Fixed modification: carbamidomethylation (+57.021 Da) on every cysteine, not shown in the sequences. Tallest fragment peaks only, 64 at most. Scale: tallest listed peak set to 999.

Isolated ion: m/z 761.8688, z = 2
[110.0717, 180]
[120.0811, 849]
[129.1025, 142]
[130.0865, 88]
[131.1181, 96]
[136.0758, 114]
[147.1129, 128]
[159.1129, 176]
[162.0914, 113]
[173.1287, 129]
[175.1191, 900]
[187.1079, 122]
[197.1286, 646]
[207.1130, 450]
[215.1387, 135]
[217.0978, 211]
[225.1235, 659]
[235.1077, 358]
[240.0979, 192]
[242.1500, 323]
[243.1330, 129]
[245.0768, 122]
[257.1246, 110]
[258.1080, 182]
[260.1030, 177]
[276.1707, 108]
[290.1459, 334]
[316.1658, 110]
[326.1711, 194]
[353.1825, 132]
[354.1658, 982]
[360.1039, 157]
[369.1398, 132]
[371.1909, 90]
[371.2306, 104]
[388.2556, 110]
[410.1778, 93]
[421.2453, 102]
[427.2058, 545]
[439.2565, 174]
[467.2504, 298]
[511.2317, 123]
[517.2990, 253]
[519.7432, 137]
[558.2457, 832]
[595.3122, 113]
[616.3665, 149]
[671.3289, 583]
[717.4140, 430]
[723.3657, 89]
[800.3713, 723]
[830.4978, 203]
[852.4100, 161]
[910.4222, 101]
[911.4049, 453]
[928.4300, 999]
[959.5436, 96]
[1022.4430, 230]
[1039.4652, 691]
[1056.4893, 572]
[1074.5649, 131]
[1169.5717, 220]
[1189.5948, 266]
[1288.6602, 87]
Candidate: [Gln->pyro-Glu]-QLELQQEIMHDR
Certainty: 60%
Competing matches: [Gln->pyro-Glu]-QLEIQQEIMHDR (40%)
Leucine and isoleucine cannot be told apart here.
Observed mass: 1521.723 Da
Assignments (top candidate): 110.07 = imm. H | 175.12 = y1 | 197.13 = a2 | 207.11 = b2-H2O | 215.14 = int LE-CO | 225.12 = b2 | 240.10 = int QE-H2O | 242.15 = int LQ | 243.13 = int LE | 257.12 = int QQ | 258.11 = int QE | 290.15 = y2 | 326.17 = a3 | 353.18 = int ELQ-H2O | 354.17 = b3 | 371.19 = int ELQ | 410.18 = y3-NH3 | 427.21 = y3 | 439.26 = a4 | 467.25 = b4 | 511.23 = int EIMH | 519.74 = y8-H2O(2+) | 558.25 = y4 | 595.31 = b5 | 671.33 = y5 | 723.37 = b6 | 800.37 = y6 | 852.41 = b7 | 910.42 = y7-H2O | 911.40 = y7-NH3 | 928.43 = y7 | 1039.47 = y8-NH3 | 1056.49 = y8 | 1169.57 = y9

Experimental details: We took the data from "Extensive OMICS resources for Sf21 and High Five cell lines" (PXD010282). The study's record names Spodoptera frugiperda and Trichoplusia ni. Experimental condition: strain: Sf21; material: cells; extract: tryptic peptides, high pH reversed-phase prefractionated; method: MaxQuant Andromeda peak list, HCD FTMS. The digesting enzyme was trypsin. Charge deconvolution was applied to those fragments whose charge was readable.